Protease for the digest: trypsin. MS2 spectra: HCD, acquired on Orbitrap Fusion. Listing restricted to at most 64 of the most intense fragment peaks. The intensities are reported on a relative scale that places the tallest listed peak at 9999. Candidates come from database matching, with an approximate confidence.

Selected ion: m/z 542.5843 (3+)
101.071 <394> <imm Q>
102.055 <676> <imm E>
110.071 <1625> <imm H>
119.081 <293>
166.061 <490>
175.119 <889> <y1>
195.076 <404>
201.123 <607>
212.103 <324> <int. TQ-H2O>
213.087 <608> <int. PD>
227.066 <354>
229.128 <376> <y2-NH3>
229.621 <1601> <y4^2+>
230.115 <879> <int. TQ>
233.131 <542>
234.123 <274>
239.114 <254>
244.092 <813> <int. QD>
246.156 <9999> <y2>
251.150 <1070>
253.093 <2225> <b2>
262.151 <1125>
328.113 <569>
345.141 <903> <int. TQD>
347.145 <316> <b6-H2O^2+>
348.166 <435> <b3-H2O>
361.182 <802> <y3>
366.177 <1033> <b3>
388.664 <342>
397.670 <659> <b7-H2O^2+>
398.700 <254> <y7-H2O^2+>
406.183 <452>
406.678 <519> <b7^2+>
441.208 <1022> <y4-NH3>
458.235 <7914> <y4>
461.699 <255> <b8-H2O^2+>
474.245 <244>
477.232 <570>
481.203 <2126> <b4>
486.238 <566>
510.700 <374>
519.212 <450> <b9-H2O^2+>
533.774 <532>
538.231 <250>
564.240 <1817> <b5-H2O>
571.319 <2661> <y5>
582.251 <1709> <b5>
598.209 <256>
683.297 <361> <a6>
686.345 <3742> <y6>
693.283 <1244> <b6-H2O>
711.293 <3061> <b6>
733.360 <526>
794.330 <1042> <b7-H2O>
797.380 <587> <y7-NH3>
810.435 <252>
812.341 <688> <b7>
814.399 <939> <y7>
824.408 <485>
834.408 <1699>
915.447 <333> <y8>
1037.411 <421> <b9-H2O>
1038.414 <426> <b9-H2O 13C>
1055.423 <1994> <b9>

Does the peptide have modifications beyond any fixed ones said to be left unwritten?
None to report.

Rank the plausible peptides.
HDIDTETQDIPDAR
Est. probability: 99%

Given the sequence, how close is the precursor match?
The m/z calculates to 542.5849, so the error is -1.1 ppm.

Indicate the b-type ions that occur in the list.
b2, b3, b4, b5, b6, b7 and b9.

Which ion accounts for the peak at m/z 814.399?
Peak m/z 814.399 -> y7: the last 7 residues (QDIPDAR), charge 1+.

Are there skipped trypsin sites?
Count: 0.